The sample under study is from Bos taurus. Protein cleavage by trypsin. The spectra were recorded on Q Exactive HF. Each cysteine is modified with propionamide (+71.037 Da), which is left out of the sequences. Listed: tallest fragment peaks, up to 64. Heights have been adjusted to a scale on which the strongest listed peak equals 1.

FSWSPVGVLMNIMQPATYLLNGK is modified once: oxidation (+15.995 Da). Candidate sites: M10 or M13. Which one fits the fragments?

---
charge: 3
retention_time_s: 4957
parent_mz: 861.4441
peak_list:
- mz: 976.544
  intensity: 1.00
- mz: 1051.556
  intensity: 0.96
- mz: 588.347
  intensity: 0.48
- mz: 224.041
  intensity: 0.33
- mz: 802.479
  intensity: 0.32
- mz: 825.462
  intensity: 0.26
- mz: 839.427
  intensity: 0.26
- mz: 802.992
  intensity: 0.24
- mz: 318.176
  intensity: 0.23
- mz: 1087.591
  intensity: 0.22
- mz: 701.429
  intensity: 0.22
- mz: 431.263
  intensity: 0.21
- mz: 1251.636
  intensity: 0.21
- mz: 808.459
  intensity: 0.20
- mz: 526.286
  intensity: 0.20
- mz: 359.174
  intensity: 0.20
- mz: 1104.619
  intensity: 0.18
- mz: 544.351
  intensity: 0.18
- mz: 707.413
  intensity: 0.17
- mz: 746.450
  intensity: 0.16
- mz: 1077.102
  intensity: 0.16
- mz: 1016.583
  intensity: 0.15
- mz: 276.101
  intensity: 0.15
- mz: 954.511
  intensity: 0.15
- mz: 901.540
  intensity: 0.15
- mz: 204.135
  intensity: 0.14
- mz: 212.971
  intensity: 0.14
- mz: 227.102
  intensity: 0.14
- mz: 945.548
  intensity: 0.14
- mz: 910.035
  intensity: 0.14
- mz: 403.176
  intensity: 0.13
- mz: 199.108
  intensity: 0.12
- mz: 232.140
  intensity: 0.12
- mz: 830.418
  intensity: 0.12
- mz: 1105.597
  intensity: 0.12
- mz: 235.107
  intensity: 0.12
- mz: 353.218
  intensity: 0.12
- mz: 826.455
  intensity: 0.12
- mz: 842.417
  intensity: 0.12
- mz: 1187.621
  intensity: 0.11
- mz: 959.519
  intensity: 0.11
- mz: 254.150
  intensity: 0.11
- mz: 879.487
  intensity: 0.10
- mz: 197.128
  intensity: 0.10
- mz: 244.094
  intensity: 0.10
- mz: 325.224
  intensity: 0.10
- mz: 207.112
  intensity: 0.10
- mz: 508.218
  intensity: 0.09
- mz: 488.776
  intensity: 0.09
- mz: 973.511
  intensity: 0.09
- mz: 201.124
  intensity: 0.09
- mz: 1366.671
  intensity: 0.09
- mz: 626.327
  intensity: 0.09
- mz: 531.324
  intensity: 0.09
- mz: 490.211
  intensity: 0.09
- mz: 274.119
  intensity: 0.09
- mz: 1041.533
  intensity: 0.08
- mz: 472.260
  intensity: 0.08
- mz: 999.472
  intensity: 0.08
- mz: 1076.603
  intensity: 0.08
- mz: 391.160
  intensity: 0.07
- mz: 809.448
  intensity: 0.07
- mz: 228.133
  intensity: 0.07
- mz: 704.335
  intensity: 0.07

For y11²⁺ at 626.327 and y11 at 1251.636, M13 gives a match and placement on M10 gives none. The modification is assigned to M13: FSWSPVGVLMNIM(ox)QPATYLLNGK.

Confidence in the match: near certain
Assignments: y2 (204.135); a2 (207.112); b2 (235.107); internal-PVG (254.150); y3 (318.176); internal-PVGV (353.218); internal-LMN (359.174); b3-H2O (403.176); y4 (431.263); internal-LMNI (472.260); y9²⁺ (488.776); b4-H2O (490.211); b4 (508.218); y5 (544.351); y11²⁺ (626.327); b6 (704.335); y6 (707.413); y7 (808.459); b8-H2O (842.417); y8 (879.487); y9-NH3 (959.519); b9 (973.511); y9 (976.544); y10-NH3 (1087.591); y10 (1104.619); y11 (1251.636)